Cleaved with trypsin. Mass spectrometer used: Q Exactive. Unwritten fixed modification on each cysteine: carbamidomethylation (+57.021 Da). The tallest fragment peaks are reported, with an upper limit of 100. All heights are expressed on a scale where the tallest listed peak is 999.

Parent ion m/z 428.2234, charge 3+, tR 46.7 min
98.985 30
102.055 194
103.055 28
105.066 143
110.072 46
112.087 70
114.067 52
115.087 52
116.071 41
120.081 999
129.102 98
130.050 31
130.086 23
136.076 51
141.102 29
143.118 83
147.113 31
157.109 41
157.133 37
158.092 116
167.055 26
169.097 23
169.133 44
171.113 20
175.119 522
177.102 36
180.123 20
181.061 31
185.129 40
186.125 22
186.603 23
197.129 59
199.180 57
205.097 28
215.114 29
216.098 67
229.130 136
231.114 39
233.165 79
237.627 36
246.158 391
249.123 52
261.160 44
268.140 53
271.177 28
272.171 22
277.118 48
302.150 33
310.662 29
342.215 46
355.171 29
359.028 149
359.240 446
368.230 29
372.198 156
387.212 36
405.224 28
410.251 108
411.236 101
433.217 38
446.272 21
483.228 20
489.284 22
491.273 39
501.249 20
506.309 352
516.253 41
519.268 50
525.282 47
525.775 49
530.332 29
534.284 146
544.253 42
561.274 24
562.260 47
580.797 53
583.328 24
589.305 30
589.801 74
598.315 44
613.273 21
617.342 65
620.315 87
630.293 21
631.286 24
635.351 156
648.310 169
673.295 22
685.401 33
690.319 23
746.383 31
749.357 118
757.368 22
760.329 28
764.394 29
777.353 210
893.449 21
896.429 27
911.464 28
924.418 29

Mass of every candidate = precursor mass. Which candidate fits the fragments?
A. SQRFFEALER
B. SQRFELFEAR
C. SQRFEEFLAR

C. Matched b and y ions per candidate: 9 for A, 12 for B and 17 for C.

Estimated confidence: 0.99
Peak labels: 175.119 = y(1); 246.158 = y(2); 359.240 = y(3); 180.123 = y(3)++; 506.309 = y(4); 635.351 = y(5); 764.394 = y(6); 911.464 = y(7); 534.284 = y(8)++; 598.315 = y(9)++; 216.098 = b(2); 372.198 = b(3); 186.603 = b(3)++; 519.268 = b(4); 648.310 = b(5); 777.353 = b(6); 924.418 = b(7); 157.109 = y(1)-H2O; 158.092 = y(1)-NH3; 229.130 = y(2)-NH3; 342.215 = y(3)-NH3; 489.284 = y(4)-NH3; 617.342 = y(5)-H2O; 746.383 = y(6)-H2O; 893.449 = y(7)-H2O; 525.282 = y(8)-H2O++; 525.775 = y(8)-NH3++; 589.305 = y(9)-H2O++; 589.801 = y(9)-NH3++; 355.171 = b(3)-NH3; 630.293 = b(5)-H2O; 631.286 = b(5)-NH3; 760.329 = b(6)-NH3; 491.273 = a(4); 620.315 = a(5); 749.357 = a(6); 896.429 = a(7); 157.133 = LA-CO internal; 185.129 = LA internal; 233.165 = FL-CO internal; 249.123 = FE-CO internal; 261.160 = FL internal; 277.118 = FE internal; 433.217 = RFE internal; 561.274 = QRFE internal; 562.260 = RFEE internal; 102.055 = immonium E; 112.087 = immonium R-NH3; 120.081 = immonium F